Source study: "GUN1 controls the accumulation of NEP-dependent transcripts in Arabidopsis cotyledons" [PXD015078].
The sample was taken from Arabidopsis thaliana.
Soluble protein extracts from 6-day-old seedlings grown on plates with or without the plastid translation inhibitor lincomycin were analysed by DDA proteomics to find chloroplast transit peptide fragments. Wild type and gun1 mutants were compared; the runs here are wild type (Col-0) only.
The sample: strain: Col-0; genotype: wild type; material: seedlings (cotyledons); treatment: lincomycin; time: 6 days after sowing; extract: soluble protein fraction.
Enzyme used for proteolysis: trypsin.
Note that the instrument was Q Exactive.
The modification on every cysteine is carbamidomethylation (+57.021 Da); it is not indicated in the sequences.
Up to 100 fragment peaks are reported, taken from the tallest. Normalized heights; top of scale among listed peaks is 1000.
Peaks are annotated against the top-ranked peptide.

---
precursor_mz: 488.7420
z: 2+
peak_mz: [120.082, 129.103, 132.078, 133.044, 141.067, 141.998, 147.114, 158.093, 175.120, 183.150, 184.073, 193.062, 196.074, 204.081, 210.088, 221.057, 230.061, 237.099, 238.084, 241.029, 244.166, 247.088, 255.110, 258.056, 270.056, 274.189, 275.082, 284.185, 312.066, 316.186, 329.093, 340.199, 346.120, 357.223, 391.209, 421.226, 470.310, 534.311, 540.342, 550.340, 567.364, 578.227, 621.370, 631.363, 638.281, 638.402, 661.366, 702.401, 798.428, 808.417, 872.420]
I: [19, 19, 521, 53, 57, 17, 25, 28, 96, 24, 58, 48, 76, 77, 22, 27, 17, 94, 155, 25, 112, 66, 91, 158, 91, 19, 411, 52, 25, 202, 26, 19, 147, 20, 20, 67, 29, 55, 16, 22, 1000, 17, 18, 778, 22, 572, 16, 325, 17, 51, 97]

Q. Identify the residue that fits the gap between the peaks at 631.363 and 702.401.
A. Subtraction gives 71.038, which matches the residue mass of alanine (A) (71.037).

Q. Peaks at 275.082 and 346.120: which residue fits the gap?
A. Gap 71.038: alanine (A), residue mass 71.037.

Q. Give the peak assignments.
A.
175.12,y1 +R
274.19,y2 +V
421.23,y3 +M(+15.99)
534.31,y4 +I
631.36,y5 +P
316.19,y5^2
702.40,y6 +A
275.08,b2 +NC
346.12,b3 +A
158.09,y1-17
470.31,y4-64
567.36,y5-64
284.19,y5-64^2
638.40,y6-64
258.06,b2-17
329.09,b3-17
247.09,a2
133.04,immonium C(cam)

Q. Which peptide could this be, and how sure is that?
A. NCAPIM(+15.99)VR - near certain

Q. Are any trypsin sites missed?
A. No site was missed.

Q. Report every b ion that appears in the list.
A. b2 and b3.

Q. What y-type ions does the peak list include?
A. y1, y2, y3, y4, y5 and y6.

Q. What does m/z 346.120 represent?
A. The ion observed at m/z 346.120 is b3. It represents the first 3 residues (NCA), charge 1+.